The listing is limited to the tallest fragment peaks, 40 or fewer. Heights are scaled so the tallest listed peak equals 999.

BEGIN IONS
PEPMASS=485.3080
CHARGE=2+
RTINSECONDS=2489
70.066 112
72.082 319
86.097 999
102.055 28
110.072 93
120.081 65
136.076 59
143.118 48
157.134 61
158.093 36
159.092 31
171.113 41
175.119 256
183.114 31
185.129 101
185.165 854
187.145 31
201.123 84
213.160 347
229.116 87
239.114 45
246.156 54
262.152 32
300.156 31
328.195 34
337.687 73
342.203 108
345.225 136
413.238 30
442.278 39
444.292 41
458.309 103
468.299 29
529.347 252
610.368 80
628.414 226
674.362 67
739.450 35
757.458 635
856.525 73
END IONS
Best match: IVEVALVAR
Confidence in the match: 99%
Mods: none
Theoretical neutral mass: 968.6019 Da
From protein: DinB-like domain-containing protein (FRAAL4001, Q0RIM5)
Residues: 149-157
Species: Frankia alni
Neutral mass: 968.601 Da
Marked peaks: y1 = 175.119; y2 = 246.156; y3 = 345.225; y4 = 458.309; y5 = 529.347; y6 = 628.414; y7 = 757.458; y8 = 856.525; b2 = 213.160; b3 = 342.203; y1-NH3 = 158.093; y3-NH3 = 328.195; y7-H2O = 739.450; a2 = 185.165; int VA-CO = 143.118; int AL-CO = 157.134; int VA = 171.113; int AL = 185.129; int VE-CO = 201.123; int VE = 229.116; int EVA = 300.156; int EVAL = 413.238; immonium V = 72.082; immonium L/I = 86.097; immonium E = 102.055

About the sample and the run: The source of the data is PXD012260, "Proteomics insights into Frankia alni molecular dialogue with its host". Organism(s): Frankia alni ACN14a. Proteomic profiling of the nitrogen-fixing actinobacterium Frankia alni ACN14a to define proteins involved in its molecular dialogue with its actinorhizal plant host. Experimental condition: strain: ACN14a. The peptides result from digestion with trypsin. The peptides were measured on Q Exactive.